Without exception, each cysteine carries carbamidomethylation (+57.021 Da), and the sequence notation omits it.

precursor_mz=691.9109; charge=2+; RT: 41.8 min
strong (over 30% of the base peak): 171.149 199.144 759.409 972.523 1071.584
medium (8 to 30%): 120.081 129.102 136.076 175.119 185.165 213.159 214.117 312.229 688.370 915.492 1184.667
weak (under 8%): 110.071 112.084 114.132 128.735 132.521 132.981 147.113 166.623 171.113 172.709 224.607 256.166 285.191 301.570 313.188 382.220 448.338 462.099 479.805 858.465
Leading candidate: VVIVGGVAGGASVAAR
Match probability: 0.99
Also possible: nothing close
Elemental formula: C60H107N19O18; Monoisotopic mass: 1381.8041 Da; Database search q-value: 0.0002; Protein match: Coenzyme A disulfide reductase (TPE_2679, S6A585); Protein positions: 5-20; Precursor neutral mass: 1381.807 Da; Order taken from the database: G9-A15
Annotated peaks: y12+ (972.523), b2+ (199.144), y9+ (759.409), y13+ (1071.584), a2+ (171.149), b3+ (312.229), y8+ (688.370), y11+ (915.492), int VI-CO (185.165), y1+ (175.119), int VI (213.159), y14+ (1184.667), int VGG (214.117), int VGGV (313.188), y10+ (858.465), int VA (171.113)

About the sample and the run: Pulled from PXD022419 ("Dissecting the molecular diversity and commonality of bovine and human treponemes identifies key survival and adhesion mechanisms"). The digestion used trypsin. Recorded on Q Exactive.